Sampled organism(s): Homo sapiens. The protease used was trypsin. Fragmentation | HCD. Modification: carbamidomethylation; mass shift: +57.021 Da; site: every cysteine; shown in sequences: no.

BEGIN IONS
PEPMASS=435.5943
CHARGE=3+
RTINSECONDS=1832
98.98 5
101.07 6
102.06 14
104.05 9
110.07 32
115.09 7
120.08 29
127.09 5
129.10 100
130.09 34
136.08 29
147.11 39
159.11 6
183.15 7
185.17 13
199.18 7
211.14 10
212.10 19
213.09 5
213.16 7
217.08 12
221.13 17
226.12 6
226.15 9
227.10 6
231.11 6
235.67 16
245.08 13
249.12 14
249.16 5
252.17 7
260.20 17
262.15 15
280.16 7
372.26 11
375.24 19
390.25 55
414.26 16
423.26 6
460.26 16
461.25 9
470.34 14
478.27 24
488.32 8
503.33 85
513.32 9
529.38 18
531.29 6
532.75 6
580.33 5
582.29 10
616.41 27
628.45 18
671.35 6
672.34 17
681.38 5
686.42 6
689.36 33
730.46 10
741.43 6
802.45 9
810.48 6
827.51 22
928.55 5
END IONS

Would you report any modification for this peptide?
No modification to report.

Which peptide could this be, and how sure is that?
KTFTPNIISRK (prob. 99%)

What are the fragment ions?
120.08 Imm-F, 129.10 y1-H2O, 130.09 y1-NH3, 147.11 y1, 212.10 internal PN, 221.13 internal TF-CO, 231.11 internal TF-H2O, 249.12 internal TF, 252.17 y4++, 390.25 y3, 414.26 y7++, 460.26 b4-H2O, 478.27 b4, 503.33 y4, 580.33 y10-NH3++, 616.41 y5, 671.35 b6-H2O, 672.34 b6-NH3, 689.36 b6, 730.46 y6, 802.45 b7, 810.48 y7-NH3, 827.51 y7, 928.55 y8